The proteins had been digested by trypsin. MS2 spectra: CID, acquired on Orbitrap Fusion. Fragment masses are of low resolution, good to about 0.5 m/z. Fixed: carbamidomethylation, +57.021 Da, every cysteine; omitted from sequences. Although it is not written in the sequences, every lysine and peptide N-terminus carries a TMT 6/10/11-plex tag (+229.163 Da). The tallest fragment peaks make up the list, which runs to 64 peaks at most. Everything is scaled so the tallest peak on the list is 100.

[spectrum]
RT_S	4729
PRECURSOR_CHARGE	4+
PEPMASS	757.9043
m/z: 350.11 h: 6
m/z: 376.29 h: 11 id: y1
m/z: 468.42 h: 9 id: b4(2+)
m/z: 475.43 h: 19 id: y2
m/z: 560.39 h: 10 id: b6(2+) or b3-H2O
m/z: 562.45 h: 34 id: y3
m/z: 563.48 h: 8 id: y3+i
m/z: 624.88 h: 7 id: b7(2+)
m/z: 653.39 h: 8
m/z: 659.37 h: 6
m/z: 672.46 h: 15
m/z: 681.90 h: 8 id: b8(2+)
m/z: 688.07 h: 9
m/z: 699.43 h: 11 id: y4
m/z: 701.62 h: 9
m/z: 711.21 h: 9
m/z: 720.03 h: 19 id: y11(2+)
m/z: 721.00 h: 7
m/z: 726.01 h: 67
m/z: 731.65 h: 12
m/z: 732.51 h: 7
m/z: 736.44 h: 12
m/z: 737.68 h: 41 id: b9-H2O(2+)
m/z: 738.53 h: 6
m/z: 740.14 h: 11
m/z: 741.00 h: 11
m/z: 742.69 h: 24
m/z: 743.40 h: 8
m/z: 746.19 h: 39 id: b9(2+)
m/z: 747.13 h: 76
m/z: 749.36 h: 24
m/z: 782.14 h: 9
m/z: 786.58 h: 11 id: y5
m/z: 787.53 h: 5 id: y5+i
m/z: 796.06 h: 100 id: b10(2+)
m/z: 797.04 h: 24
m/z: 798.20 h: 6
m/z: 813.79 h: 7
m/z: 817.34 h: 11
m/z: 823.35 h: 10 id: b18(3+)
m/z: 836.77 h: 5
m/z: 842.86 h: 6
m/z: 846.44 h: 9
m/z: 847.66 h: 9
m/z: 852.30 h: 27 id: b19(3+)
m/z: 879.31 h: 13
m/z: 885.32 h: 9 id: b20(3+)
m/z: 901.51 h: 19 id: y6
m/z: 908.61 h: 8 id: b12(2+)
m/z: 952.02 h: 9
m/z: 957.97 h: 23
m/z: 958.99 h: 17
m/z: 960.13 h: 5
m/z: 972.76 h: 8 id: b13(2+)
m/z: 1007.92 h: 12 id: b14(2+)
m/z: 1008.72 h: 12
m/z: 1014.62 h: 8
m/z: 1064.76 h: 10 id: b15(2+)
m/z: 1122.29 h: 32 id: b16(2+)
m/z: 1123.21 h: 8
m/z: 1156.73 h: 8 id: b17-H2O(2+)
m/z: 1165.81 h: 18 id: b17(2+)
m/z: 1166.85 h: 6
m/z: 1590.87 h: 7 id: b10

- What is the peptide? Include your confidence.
  TCSKPSENEVPQQAIDSHSVK [99%]

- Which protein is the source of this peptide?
  Transforming acidic coiled-coil-containing protein 1 (TACC1, O75410), residues 113 to 133.